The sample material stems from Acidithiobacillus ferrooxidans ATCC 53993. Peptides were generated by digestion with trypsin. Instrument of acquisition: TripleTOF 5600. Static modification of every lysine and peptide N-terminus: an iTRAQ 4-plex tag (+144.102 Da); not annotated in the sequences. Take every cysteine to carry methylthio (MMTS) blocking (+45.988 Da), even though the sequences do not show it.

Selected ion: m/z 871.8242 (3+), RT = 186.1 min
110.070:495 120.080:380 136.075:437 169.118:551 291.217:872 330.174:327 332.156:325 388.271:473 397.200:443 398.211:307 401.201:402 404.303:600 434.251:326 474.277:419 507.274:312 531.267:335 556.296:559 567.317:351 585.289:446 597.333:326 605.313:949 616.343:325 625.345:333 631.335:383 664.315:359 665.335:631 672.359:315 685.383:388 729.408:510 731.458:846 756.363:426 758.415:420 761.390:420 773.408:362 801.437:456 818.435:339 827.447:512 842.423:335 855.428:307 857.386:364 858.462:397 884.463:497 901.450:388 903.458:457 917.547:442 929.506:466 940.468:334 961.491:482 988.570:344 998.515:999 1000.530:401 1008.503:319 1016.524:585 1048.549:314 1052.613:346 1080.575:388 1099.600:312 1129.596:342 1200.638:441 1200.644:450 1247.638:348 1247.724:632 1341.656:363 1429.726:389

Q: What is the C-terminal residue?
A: Lysine (K).

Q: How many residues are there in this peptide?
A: Residues: 24.

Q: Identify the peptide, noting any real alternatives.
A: TVEMPVGASLAAAVIAAGEPMVLK, probability 99%

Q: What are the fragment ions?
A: 291.22 [y1] | 404.30 [y2] | 474.28 [b3] | 605.31 [b4] | 731.46 [y5] | 801.44 [b6] | 858.46 [b7] | 917.55 [y7] | 929.51 [b8] | 988.57 [y8] | 998.52 [b9-H2O] | 1016.52 [b9] | 1129.60 [b10] | 1200.64 [b11]

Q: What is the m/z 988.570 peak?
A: m/z 988.570: y8, the last 8 residues (AGEPMVLK), charge 1+.

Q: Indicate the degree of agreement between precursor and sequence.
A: Calculated m/z: 871.8248; error: -0.7 ppm.